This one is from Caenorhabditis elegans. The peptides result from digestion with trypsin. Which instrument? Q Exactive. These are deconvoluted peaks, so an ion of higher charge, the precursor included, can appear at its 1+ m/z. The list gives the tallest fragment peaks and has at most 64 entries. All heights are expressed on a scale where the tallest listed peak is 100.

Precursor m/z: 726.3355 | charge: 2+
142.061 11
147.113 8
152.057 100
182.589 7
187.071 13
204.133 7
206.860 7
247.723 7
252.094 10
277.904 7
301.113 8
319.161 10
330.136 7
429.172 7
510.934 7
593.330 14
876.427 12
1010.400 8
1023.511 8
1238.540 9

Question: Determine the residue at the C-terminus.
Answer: The residue is lysine (K).

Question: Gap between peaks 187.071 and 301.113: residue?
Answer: Spacing 114.042 -> asparagine (N), residue mass 114.043.

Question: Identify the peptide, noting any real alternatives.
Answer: GENQFETVEVDGK - 0.99

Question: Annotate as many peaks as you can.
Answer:
y1 147.113
y2 204.133
y3 319.161
y8 876.427
y9 1023.511
b2 187.071
b3 301.113
b4 429.172

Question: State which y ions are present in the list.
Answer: y1, y2, y3, y8 and y9.

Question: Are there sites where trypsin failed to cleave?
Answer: No missed cleavages.

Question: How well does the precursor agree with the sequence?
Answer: Computed m/z 726.3361, giving -0.8 ppm error.